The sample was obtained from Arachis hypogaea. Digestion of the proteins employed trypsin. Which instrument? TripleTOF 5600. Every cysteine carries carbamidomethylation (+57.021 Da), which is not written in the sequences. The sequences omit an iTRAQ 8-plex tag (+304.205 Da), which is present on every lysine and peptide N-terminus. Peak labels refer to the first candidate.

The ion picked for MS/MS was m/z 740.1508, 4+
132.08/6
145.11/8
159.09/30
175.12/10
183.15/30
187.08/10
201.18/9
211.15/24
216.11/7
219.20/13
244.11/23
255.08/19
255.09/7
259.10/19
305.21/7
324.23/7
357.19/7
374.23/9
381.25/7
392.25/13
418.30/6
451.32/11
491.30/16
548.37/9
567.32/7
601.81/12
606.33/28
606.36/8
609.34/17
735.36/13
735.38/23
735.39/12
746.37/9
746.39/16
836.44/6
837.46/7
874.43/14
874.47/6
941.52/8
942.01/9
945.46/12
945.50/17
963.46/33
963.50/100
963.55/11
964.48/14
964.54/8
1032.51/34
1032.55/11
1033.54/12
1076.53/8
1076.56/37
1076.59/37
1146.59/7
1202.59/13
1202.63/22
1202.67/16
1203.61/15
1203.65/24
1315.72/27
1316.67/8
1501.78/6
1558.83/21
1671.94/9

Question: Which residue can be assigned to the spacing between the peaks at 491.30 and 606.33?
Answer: The difference is 115.03, which corresponds to asparagine (N) with deamidation, residue mass 115.03.

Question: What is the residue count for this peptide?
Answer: It has 24 residues.

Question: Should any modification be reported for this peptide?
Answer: Yes. Modification list: deamidation on N3.

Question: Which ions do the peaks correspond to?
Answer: 159.09 immonium W, 175.12 y1, 183.15 internal-LP-CO, 211.15 internal-LP, 216.11 internal-GW-CO, 244.11 internal-GW, 324.23 internal-LPI, 357.19 internal-LGW, 381.25 internal-PILG, 392.25 b1, 491.30 b2, 601.81 y11 2+, 606.33 b3, 609.34 y5, 735.38 b4, 746.39 y6, 836.44 y15 2+, 874.47 y7, 941.52 y17 2+, 945.50 y8, 963.50 b6, 1032.51 y9, 1076.59 b7, 1202.63 y11, 1203.65 b20 2+, 1315.72 y12, 1501.78 y13, 1558.83 y14

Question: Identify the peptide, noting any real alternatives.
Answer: SVN[Deamidated]ELDLPILGWLGLSAQHGTIYR (prob. 98%)